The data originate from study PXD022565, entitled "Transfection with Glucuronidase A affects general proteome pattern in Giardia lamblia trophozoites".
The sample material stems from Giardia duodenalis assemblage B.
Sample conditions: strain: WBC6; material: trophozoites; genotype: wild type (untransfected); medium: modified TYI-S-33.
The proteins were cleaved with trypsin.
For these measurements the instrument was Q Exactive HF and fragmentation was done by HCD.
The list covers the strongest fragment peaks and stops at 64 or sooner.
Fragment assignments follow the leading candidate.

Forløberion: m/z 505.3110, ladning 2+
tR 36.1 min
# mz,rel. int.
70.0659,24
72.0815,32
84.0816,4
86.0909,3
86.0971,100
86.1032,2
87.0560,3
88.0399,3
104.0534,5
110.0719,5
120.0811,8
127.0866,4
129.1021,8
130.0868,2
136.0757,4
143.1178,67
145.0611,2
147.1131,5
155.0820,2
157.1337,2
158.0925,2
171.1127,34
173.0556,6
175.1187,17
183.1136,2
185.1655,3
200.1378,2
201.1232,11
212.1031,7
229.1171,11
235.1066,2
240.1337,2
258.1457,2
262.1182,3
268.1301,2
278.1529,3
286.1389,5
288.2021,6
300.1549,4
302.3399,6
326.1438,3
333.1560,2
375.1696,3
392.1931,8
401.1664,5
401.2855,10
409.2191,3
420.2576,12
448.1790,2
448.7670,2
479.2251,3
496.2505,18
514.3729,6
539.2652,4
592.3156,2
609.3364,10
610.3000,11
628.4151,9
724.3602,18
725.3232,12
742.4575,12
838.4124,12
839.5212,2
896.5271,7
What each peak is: 175.1187 y1 +R | 288.2021 y2 +I | 401.2855 y3 +L | 514.3729 y4 +L | 628.4151 y5 +N | 742.4575 y6 +N | 839.5212 y7 +P | 420.2576 y7++ | 896.5271 y8 +G | 448.7670 y8++ | 171.1127 b2 +LG | 496.2505 b5 +PNN | 609.3364 b6 +L | 158.0925 y1-NH3 | 479.2251 b5-NH3 | 592.3156 b6-NH3 | 143.1178 a2 | 127.0866 internal-GP-CO | 155.0820 internal-GP | 212.1031 internal-PN | 326.1438 internal-PNN | 70.0659 imm. P | 86.0971 imm. L/I | 87.0560 imm. N
Peptide: LGPNNLLIR
Assignment confidence: almost certain
Mods: none; Molecular formula: C45H80N14O12; Calculated mass: 1008.6080 Da; Precursor mass error: -0.6 ppm; Cleavages seen: 8 of 8; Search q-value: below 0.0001; Precursor neutral mass: 1008.607 Da; Stretches of unproven order: none
Apparently also in the isolation window: AVLDAFNMK [z=2] - 147.1131 y1 | 278.1529 y2 | 392.1931 y3 | 539.2652 y4 | 610.3000 y5 | 725.3232 y6 | 838.4124 y7